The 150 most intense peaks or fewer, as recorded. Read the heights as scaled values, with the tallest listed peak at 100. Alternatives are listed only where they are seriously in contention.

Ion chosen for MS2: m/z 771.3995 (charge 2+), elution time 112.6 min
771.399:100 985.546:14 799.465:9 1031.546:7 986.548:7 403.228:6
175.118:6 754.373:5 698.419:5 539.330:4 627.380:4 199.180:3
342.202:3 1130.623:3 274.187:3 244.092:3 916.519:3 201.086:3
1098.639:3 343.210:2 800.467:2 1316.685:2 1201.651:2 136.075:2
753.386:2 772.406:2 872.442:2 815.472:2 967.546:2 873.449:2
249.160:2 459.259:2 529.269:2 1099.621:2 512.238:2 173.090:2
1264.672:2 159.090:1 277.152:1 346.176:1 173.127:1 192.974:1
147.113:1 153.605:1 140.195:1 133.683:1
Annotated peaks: y_1 at 175.118, y_5 at 627.380, y_6 at 698.419, y_7 at 799.465, y_8 at 985.546, b_2 at 201.086, a_2 at 173.090, prec++ at 771.399, immonium W at 159.090, y_7 M+1 at 800.467, y_8 M+1 at 986.548
Likeliest peptide: AEDQLWTAPELLR (prob. 99%)
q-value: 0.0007
Protein: Retinal guanylyl cyclase 1 (GUCY2D, Q02846)
Measured neutral mass: 1540.784 Da
Stretches of unproven order: A1-E2, D3-L5, P9-L12

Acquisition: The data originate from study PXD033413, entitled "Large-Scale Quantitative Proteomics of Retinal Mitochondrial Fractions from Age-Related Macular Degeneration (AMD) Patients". Organism: Homo sapiens. Conditions of this sample: material: retinal pigment epithelium, organelle-enriched fraction; clinical group: no AMD (Minnesota Grading System stage 1). Peptides were generated by digestion with trypsin. Data acquired on Orbitrap Fusion Lumos.